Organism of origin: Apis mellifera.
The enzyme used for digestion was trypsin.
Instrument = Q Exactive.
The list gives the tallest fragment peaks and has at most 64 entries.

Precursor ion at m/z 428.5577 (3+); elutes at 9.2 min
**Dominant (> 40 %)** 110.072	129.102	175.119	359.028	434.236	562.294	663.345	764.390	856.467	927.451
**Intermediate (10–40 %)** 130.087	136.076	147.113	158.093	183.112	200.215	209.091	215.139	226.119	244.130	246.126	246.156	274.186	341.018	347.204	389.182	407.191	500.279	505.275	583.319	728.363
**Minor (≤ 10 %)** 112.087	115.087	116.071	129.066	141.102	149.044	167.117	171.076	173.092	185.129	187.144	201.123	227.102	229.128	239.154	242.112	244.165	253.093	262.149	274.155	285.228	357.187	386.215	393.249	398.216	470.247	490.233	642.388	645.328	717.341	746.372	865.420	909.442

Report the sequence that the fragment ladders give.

The neutral mass calculated from the precursor m/z 428.5577 and charge 3+ is 1282.651 Da.

y series, reading in from the C-terminus, initial value water plus a proton (19.018):
y1 175.119: +156.101 = R
y2 246.156: +71.037 = A
y3 347.204: +101.048 = T
y4 434.236: +87.032 = S
y5 505.275: +71.039 = A
y6 562.294: +57.019 = G
y7 663.345: +101.051 = T
y8 764.390: +101.045 = T
y9 927.451: +163.061 = Y
From the last y ion up to MH+: 356.21 = an unread stretch

Putting the steps together: [gap 356.21]YTTGASTAR. This is not a full sequence.

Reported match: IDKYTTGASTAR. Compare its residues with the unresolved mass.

356.21: IDK, 356.206 by calculation
The whole peptide comes to 1282.652 Da, against 1282.651 measured.

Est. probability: 99%
Peak identities: 112.087 -> immonium R-NH3 | 129.066 -> int GA | 136.076 -> immonium Y | 158.093 -> y1-NH3 | 173.092 -> int TA | 175.119 -> y1 | 201.123 -> a2 | 229.128 -> y2-NH3 | 244.130 -> int DK | 246.156 -> y2 | 347.204 -> y3 | 407.191 -> int DKY | 434.236 -> y4 | 505.275 -> y5 | 562.294 -> y6 | 645.328 -> y7-H2O | 663.345 -> y7 | 746.372 -> y8-H2O | 764.390 -> y8 | 909.442 -> y9-H2O | 927.451 -> y9